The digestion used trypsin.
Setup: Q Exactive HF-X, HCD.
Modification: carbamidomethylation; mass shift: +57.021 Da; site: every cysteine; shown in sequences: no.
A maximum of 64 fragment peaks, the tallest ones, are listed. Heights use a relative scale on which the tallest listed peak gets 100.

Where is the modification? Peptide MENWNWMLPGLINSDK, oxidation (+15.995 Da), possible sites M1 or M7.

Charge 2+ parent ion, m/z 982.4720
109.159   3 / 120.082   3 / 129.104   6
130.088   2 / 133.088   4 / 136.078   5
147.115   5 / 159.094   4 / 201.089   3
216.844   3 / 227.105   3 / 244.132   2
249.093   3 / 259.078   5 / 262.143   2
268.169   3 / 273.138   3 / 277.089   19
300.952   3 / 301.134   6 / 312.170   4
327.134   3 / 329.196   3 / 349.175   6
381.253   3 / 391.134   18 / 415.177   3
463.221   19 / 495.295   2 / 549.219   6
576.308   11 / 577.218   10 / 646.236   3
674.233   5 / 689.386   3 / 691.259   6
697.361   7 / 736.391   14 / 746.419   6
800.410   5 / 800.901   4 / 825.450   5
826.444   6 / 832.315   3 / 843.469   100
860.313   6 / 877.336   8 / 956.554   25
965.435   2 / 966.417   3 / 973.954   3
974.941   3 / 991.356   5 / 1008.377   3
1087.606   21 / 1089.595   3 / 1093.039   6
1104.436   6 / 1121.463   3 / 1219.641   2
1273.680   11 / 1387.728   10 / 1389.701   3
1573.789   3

It is on M1, making the peptide M[Oxidation]ENWNWMLPGLINSDK. ion(s): b(2) at 277.089, b(3) at 391.134 and y(10) at 1087.606 | fits: M1 | does not fit: M7.

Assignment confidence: confident
What each peak is: 129.104 is y(1)-H2O, 130.088 is y(1)-NH3, 147.115 is y(1), 159.094 is imm. W, 244.132 is y(2)-H2O, 249.093 is a(2), 259.078 is b(2)-H2O, 262.143 is y(2), 268.169 is internal LPG, 273.138 is internal NW-CO, 277.089 is b(2), 301.134 is internal NW, 327.134 is b(3)-CH4SO, 349.175 is y(3), 381.253 is internal LPGL, 391.134 is b(3), 415.177 is internal NWN, 463.221 is y(4), 549.219 is a(4), 576.308 is y(5), 577.218 is b(4), 674.233 is b(5)-NH3, 689.386 is y(6), 691.259 is b(5), 746.419 is y(7), 825.450 is y(8)-H2O, 826.444 is y(8)-NH3, 843.469 is y(8), 860.313 is b(6)-NH3, 877.336 is b(6), 956.554 is y(9), 973.954 is parent-NH3(2+), 991.356 is b(7)-NH3, 1008.377 is b(7), 1087.606 is y(10), 1104.436 is b(8)-NH3, 1121.463 is b(8), 1273.680 is y(11), 1387.728 is y(12), 1573.789 is y(13)